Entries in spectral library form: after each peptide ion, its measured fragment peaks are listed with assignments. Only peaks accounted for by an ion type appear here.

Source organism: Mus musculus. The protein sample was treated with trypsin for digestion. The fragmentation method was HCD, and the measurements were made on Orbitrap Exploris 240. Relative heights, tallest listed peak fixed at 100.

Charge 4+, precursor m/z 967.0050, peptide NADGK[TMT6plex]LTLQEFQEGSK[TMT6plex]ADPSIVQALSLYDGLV
120.079 29 imm. F
136.074 60 imm. Y
143.116 13 int(GL-28)
158.090 12 a(2)
167.079 10 int(PS-18)
171.110 9 int(GL)
173.126 19 int(SI-28)
185.089 11 int(PS)
186.084 20 b(2)
200.100 18 int(QA)
201.120 19 int(SI)
228.131 24 int(VQ)
230.166 45 cleaved tag
251.099 11 int(YD-28)
258.104 14 int(QE)
276.129 12 int(FQ)
279.093 13 int(YD)
280.161 12 int(PSI-18)
286.135 14 int(DGL)
298.171 16 int(PSI)
299.166 9 int(VQA)
336.114 29 int(YDG)
397.238 11 int(PSIV)
405.169 12 int(QEF)
414.735 9 b(6)^2
456.254 9 b(7)-18^2
521.800 9 b(8)^2
525.295 10 int(PSIVQ)
528.362 11 int(GK[TMT6plex]L)
530.307 10 int(DGK[TMT6plex])
544.321 8 int(K[TMT6plex]AD)
585.829 10 b(9)^2
596.330 14 int(PSIVQA)
601.340 9 int(ADGK[TMT6plex])
631.351 13 int(EGSK[TMT6plex])
650.349 35 b(10)^2
715.380 33 b(5)
723.883 23 b(11)^2
735.722 9 b(16)^3
787.909 13 b(12)^2
797.743 24 b(18)^3
800.468 8 a(6)
828.463 24 b(6)
852.429 15 b(13)^2
859.101 12 b(20)^3
912.487 9 b(7)-17
929.509 20 b(7)
1042.590 37 b(8)
1094.573 8 b(16)-17^2
1103.083 27 b(16)^2
1138.600 29 b(17)^2
1170.652 20 b(9)
1187.602 17 b(18)-17^2
1196.110 100 b(18)^2
1279.154 14 b(20)-18^2
1288.151 14 b(20)^2
1299.685 15 b(10)
1300.692 16 b(10) 13C
1335.694 10 b(21)-18^2
1344.695 13 b(21)^2
1394.229 13 b(22)^2
1446.757 12 b(11)
Assignment confidence: very high, 99%

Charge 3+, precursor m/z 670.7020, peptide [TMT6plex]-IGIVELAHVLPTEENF
110.070 98 imm. H
120.079 56 imm. F
166.084 25 y(1)
171.110 4 int(GI)
181.094 4 int(PT-18)
199.105 4 int(PT)
209.100 4 int(AH)
209.136 2 int(HV-28)
230.167 7 cleaved tag
231.094 3 int(TE)
237.131 4 int(HV)
263.098 8 y(2)-17
280.124 5 y(2)
310.134 6 int(PTE-18)
315.255 2 a(1)
328.145 4 int(PTE)
343.249 3 b(1)
350.213 3 int(HVL)
360.135 3 int(TEE)
400.269 4 b(2)
421.249 3 int(LAHV)
457.187 2 int(PTEE)
485.355 3 a(3)
513.352 17 b(3)
531.821 65 b(8)^2
581.355 28 b(9)^2
612.419 11 b(4)
637.896 13 b(10)^2
713.465 3 a(5)
741.458 43 b(5)
826.545 3 a(6)
854.540 40 b(6)
897.578 3 a(7)
925.576 100 b(7)
1034.639 4 a(8)
1062.629 11 b(8)
Assignment confidence: very high, 99%

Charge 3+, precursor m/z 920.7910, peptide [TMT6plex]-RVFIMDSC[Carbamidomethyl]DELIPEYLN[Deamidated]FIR
120.079 16 imm. F
133.041 3 imm. C(cam)
136.074 8 imm. Y
175.116 20 y(1)
183.146 3 int(IP-28)
199.104 9 int(PE-28)
211.141 4 int(IP)
227.099 19 int(PE)
230.166 21 cleaved tag
276.059 3 int(C[Carbamidomethyl]D)
288.199 3 y(2)
376.180 3 int(LN[Deamidated]F)
390.159 11 int(PEY)
392.175 6 int(YLN[Deamidated])
435.264 26 y(3)
438.764 4 b(5)^2
478.117 3 int(DSC[Carbamidomethyl]D)
496.276 53 b(6)^2
503.242 7 int(IPEY)
539.791 5 b(7)^2
550.290 7 y(4)
615.372 6 b(3)-17
618.267 10 int(PEYLN[Deamidated])
619.805 7 b(8)^2
632.398 6 b(3)
663.372 8 y(5)
677.316 100 b(9)^2
728.453 9 b(4)-17
741.836 59 b(10)^2
765.333 8 int(PEYLN[Deamidated]F)
798.380 6 b(11)^2
826.430 19 y(6)
848.527 3 a(5)
876.513 4 b(5)
955.471 13 y(7)
974.519 4 b(6)-17
991.541 19 b(6)
1035.501 5 y(8)-17
1052.522 91 y(8)
1078.572 4 b(7)
1165.602 9 y(9)
1278.687 5 y(10)
1279.696 6 y(10) 13C
1353.623 27 b(9)
1454.679 8 a(10)
1482.665 20 b(10)
1567.755 8 a(11)
1595.759 6 b(11)
Assignment confidence: very high, 99%